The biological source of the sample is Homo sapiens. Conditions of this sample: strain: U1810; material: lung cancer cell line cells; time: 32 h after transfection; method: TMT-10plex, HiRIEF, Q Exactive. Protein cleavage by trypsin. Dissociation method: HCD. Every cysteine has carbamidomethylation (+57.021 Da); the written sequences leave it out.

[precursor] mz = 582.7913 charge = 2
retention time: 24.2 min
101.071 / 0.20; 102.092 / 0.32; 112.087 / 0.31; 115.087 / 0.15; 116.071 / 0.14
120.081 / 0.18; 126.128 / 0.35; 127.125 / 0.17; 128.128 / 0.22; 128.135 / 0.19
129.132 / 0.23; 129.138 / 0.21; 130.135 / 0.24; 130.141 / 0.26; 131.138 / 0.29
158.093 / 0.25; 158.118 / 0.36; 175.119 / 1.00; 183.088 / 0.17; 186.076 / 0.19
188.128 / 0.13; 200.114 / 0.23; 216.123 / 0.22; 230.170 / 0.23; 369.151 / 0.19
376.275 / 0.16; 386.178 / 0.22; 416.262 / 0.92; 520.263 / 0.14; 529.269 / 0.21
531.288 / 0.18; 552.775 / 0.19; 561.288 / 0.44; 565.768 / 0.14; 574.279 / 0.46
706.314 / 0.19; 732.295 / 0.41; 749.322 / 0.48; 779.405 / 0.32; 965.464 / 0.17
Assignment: (carb)-RADTFDLQR 99%
Modified residues: carbamylation on the N-terminus
Molecular formula: C48H77N17O17
Theoretical neutral mass: 1163.5683 Da
Precursor mass error: -0.2 ppm
Matched intensity: 50%
Stretches of unproven order: A2-D3, T4-F5, L7-Q8
Assignments: Imm-Q (101.071), Imm-R-17 (112.087), Imm-F (120.081), y(1)-17 (158.093), y(1) (175.119), b(1) (200.114), b(3)-17 (369.151), b(3) (386.178), y(3) (416.262), y(4) (531.288), p-17(2+) (574.279), b(6)-17 (732.295), b(6) (749.322), y(6) (779.405), y(8) (965.464)